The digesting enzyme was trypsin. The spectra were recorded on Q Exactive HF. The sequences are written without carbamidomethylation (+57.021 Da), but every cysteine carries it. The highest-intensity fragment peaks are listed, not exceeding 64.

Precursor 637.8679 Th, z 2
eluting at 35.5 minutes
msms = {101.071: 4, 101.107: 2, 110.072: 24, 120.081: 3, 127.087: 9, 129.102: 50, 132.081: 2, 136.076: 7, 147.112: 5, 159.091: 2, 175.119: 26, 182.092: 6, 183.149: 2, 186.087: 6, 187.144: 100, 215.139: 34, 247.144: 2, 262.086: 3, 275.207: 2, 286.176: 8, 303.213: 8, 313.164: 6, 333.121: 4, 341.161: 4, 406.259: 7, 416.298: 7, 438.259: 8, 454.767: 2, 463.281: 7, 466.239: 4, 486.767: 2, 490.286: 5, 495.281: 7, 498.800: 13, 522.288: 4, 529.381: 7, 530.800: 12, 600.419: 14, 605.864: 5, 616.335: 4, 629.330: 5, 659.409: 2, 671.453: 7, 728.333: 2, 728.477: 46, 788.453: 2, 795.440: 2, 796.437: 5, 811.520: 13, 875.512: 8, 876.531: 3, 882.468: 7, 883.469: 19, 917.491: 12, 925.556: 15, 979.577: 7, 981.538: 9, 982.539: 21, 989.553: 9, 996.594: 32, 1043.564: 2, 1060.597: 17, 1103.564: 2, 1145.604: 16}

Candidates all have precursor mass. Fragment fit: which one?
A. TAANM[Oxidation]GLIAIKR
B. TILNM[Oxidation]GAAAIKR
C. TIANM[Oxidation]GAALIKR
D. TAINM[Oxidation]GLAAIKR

TIANM[Oxidation]GAALIKR, choice C. Ion matches (b and y): 4 for A, 6 for B, 15 for C and 10 for D.

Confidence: very strong, 99%
Fragment matches: Imm-K (101.107) | y1 (175.119) | int(AN) (186.087) | a2 (187.144) | b2 (215.139) | int(NM[Oxidation]) (262.086) | b3 (286.176) | y2 (303.213) | int(ANM[Oxidation]) (333.121) | y8-CH4SO++ (406.259) | y3 (416.298) | y8++ (438.259) | y9-CH4SO++ (463.281) | y9-NH3++ (486.767) | y9++ (495.281) | y10-CH4SO++ (498.800) | y10-NH3++ (522.288) | y4 (529.381) | y10++ (530.800) | y5 (600.419) | precursor-CH4SO++ (605.864) | y6 (671.453) | b8-H2O (728.333) | y7 (728.477) | b9-CH4SO (795.440) | y8 (875.512) | y9-CH4SO (925.556) | y9 (989.553) | y10-CH4SO (996.594) | y10-NH3 (1043.564) | y10 (1060.597)